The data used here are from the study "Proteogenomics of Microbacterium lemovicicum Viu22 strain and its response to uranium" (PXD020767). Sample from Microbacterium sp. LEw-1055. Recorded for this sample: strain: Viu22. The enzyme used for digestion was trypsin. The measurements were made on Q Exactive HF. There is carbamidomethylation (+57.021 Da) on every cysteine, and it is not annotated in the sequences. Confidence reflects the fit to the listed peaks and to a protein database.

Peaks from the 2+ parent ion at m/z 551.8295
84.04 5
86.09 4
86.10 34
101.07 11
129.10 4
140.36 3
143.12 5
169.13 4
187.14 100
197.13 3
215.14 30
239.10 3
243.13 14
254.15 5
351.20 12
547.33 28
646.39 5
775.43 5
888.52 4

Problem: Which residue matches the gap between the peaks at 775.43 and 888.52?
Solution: The observed gap, 113.09, agrees with the residue mass of leucine or isoleucine (L/I), 113.08.

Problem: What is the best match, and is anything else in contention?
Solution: {"TLLEVPVGFK": "very strong"}

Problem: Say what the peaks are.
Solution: 187.14 = a2; 86.10 = L/I immonium; 215.14 = b2; 547.33 = y5; 243.13 = LE internal; 351.20 = y3; 646.39 = y6; 775.43 = y7; 84.04 = E-H2O immonium; 254.15 = PVG internal; 129.10 = y1-H2O; 888.52 = y8; 197.13 = b2-H2O

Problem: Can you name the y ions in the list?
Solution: y3, y5, y6, y7 and y8.

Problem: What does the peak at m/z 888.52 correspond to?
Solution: m/z: 888.52 | Ion: y8 | Description: the last 8 residues (LEVPVGFK), charge 1+

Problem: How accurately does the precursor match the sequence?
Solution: By calculation the m/z is 551.8290, which means an error of +1.0 ppm.